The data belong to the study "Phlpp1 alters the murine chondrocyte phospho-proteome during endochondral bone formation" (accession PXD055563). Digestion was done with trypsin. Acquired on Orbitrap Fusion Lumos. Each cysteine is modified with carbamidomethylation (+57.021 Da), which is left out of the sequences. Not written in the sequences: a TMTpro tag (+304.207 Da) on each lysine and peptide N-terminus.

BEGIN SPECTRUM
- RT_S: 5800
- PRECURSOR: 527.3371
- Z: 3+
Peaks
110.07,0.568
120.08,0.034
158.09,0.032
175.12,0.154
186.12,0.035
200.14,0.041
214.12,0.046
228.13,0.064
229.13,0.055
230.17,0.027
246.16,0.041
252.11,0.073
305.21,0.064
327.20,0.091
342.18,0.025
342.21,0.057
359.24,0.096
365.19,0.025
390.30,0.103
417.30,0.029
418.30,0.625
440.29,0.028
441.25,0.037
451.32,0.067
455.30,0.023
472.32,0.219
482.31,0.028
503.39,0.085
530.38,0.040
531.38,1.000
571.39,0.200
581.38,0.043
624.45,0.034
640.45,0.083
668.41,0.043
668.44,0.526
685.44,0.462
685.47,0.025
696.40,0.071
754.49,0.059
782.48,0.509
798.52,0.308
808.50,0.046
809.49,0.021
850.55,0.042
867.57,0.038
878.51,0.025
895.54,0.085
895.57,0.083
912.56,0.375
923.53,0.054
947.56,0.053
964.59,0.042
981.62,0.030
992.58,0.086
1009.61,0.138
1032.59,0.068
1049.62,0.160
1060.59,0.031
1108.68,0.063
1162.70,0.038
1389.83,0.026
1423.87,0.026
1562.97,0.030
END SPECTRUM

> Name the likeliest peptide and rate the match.
LIHNLNVILAR
Probability correct: 0.99

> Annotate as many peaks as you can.
175.12 [y1 +R]; 246.16 [y2 +A]; 359.24 [y3 +L]; 472.32 [y4 +I]; 571.39 [y5 +V]; 685.44 [y6 +N]; 798.52 [y7 +L]; 912.56 [y8 +N]; 1049.62 [y9 +H]; 1162.70 [y10 +I]; 418.30 [b1 +L]; 531.38 [b2 +I]; 668.44 [b3 +H]; 782.48 [b4 +N]; 895.57 [b5 +L]; 1009.61 [b6 +N]; 1108.68 [b7 +V]; 158.09 [y1-NH3]; 229.13 [y2-NH3]; 342.21 [y3-NH3]; 455.30 [y4-NH3]; 668.41 [y6-NH3]; 895.54 [y8-NH3]; 1032.59 [y9-NH3]; 992.58 [b6-NH3]; 390.30 [a1]; 503.39 [a2]; 640.45 [a3]; 754.49 [a4]; 867.57 [a5]; 981.62 [a6]; 186.12 [internal NV-CO]; 200.14 [internal NL-CO]; 214.12 [internal NV]; 228.13 [internal NL]; 252.11 [internal HN]; 327.20 [internal LNV]; 342.18 [internal NLN]; 365.19 [internal IHN]; 440.29 [internal LNVI]; 441.25 [internal NLNV]; 110.07 [H immonium]; 305.21 [intact tag]

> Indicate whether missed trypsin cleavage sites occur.
Zero missed sites.